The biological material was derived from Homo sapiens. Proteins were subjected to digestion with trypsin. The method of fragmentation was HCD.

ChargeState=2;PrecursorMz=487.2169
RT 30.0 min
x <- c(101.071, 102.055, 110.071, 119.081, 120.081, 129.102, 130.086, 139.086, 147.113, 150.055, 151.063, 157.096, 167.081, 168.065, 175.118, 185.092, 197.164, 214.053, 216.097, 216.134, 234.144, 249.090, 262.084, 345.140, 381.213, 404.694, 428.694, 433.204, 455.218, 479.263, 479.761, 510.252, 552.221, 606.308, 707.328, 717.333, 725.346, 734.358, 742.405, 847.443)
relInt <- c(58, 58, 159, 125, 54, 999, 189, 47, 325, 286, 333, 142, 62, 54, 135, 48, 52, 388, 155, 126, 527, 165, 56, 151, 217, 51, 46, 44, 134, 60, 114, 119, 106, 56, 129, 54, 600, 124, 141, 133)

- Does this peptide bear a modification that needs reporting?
  Yes, the peptide has oxidation on M2.

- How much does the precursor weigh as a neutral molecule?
  972.419 Da, where the mass equals 2 times (m/z − 1.00728).

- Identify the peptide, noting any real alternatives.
  TM[Oxidation]SQEFSK
Confidence: 0.99

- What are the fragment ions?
    101.071 Imm-Q
  102.055 Imm-E
  120.081 Imm-F
  129.102 y1-H2O+
  130.086 y1-NH3+
  147.113 y1+
  185.092 b2-CH4SO+
  216.134 y2-H2O+
  234.144 y2+
  249.090 b2+
  345.140 int(SQE)
  381.213 y3+
  455.218 precursor-CH4SO++
  510.252 y4+
  707.328 y6-H2O+
  725.346 y6+

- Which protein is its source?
  E3 ubiquitin-protein ligase BRE1A (RNF20, Q5VTR2), residues 245 to 252.